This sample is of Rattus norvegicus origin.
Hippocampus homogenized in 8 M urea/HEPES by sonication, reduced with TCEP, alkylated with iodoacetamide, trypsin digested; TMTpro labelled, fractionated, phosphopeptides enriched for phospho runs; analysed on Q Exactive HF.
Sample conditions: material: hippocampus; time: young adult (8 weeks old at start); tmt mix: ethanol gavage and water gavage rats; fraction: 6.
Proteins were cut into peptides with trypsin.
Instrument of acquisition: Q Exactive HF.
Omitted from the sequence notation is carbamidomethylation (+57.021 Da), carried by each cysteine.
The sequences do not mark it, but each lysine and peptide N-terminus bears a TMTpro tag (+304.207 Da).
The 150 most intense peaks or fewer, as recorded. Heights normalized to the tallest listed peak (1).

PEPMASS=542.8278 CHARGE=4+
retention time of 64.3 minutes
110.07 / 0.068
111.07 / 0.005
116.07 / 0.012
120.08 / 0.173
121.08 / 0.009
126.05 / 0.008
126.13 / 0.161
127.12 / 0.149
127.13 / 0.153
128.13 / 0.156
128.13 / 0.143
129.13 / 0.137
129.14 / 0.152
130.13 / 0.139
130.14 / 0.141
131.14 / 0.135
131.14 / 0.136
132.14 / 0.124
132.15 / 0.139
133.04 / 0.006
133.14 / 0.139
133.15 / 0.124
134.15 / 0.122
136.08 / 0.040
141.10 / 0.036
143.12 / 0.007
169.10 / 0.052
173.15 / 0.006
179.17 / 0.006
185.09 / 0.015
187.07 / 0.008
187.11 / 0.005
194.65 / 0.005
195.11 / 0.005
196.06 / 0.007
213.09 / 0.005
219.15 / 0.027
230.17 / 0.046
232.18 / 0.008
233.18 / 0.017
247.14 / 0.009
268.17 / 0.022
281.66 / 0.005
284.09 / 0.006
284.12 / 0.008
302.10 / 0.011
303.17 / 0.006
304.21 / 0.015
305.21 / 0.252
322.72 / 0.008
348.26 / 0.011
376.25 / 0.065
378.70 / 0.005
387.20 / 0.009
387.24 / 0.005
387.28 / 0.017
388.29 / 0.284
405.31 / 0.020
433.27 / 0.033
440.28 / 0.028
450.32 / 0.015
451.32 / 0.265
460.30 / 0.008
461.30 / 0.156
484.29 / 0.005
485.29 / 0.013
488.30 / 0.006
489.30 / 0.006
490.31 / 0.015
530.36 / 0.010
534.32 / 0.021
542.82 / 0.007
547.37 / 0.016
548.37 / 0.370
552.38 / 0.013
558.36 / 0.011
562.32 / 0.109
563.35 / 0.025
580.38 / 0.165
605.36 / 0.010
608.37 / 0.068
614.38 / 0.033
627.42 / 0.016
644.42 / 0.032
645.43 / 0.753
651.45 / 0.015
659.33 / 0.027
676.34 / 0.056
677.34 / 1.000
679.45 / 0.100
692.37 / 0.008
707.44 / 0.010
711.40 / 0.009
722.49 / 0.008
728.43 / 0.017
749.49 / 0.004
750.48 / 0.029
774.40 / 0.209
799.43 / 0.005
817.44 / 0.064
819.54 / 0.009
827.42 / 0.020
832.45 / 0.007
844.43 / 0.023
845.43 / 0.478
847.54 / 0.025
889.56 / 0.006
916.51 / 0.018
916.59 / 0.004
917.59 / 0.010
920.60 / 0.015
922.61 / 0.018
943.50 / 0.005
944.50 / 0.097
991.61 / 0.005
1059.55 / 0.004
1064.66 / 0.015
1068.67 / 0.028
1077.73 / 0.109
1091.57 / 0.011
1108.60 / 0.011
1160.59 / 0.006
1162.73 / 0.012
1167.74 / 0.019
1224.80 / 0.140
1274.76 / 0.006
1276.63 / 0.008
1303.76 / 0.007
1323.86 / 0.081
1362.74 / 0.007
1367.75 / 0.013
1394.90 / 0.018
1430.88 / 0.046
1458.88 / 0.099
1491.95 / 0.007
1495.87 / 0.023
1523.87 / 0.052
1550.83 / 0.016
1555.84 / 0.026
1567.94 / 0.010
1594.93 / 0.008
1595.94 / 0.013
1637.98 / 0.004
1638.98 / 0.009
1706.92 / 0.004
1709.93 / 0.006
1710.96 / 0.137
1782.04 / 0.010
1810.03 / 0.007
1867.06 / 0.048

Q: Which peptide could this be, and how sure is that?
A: AGEDPAVFKPPK
Conf.: 0.99

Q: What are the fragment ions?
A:
451.32 y1
548.37 y2
645.43 y3
1077.73 y4
1224.80 y5
1323.86 y6
1394.90 y7
1491.95 y8
376.25 b1
433.27 b2
562.32 b3
677.34 b4
774.40 b5
845.43 b6
944.50 b7
1091.57 b8
1523.87 b9
530.36 y2-H2O
627.42 y3-H2O
659.33 b4-H2O
827.42 b6-H2O
348.26 a1
534.32 a3
817.44 a6
916.51 a7
1495.87 a9
141.10 int(PA-CO)
169.10 int(PA)
185.09 int(DP-CO)
187.07 int(GE)
195.11 int(PP)
213.09 int(DP)
219.15 int(VF-CO)
247.14 int(VF)
268.17 int(PAV)
284.09 int(GED-H2O)
284.12 int(DPA)
302.10 int(GED)
552.38 int(FK-CO)
580.38 int(FK)
679.45 int(VFK)
750.48 int(AVFK)
847.54 int(PAVFK)
120.08 F immonium
305.21 tag ion
126.13 reporter
127.12 reporter
127.13 reporter
128.13 reporter
128.13 reporter
129.13 reporter
129.14 reporter
130.13 reporter
130.14 reporter
131.14 reporter
131.14 reporter
132.14 reporter
132.15 reporter
133.14 reporter
133.15 reporter
134.15 reporter
121.08 F immonium M+1

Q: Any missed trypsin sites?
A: None.

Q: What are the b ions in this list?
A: b1, b2, b3, b4, b5, b6, b7, b8 and b9.

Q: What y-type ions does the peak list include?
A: y1, y2, y3, y4, y5, y6, y7 and y8.

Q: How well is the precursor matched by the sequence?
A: By calculation the m/z is 542.8278, which means an error of -0.1 ppm.